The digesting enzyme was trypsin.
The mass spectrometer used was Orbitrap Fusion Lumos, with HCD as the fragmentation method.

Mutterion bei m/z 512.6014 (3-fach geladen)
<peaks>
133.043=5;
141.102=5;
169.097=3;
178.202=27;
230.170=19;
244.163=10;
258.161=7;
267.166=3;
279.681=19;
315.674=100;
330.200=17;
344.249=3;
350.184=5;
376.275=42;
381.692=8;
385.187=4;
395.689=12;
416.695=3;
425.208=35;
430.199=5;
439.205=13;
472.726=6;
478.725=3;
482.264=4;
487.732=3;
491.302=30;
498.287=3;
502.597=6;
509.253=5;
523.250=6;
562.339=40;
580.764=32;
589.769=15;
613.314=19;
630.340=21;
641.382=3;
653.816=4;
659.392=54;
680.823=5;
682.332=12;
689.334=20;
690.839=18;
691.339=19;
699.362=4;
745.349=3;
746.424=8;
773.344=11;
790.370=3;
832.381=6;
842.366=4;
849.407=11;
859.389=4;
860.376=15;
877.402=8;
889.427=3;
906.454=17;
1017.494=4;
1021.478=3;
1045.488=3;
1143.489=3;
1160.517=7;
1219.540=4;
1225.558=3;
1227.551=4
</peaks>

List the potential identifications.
{"[+229.1629]-REDC[+57.0215]SPADK[+229.1629]": "99%"}

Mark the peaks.
133.04 -> Imm-C(cam) | 141.10 -> PA-28 internal | 169.10 -> PA internal | 230.17 -> tag ion | 258.16 -> b2^2+ | 315.67 -> b3^2+ | 330.20 -> y4^2+ | 376.28 -> y1 | 395.69 -> b4^2+ | 430.20 -> b5-18^2+ | 439.21 -> b5^2+ | 478.73 -> b6-18^2+ | 487.73 -> b6^2+ | 491.30 -> y2 | 498.29 -> b2-17 | 523.25 -> b7^2+ | 562.34 -> y3 | 580.76 -> b8^2+ | 613.31 -> b3-17 | 630.34 -> b3 | 641.38 -> y4-18 | 659.39 -> y4 | 746.42 -> y5 | 773.34 -> b4-17 | 790.37 -> b4 | 849.41 -> a5 | 859.39 -> b5-18 | 860.38 -> b5-17 | 877.40 -> b5 | 889.43 -> y6-17 | 906.45 -> y6 | 1017.49 -> a7 | 1021.48 -> y7 | 1045.49 -> b7 | 1143.49 -> b8-17 | 1160.52 -> b8

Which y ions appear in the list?
y1, y2, y3, y4, y5, y6 and y7.

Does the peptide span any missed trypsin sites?
Total missed: 1 (after R1).

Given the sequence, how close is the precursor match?
theoretical_mz=512.6011; error=+0.5 ppm.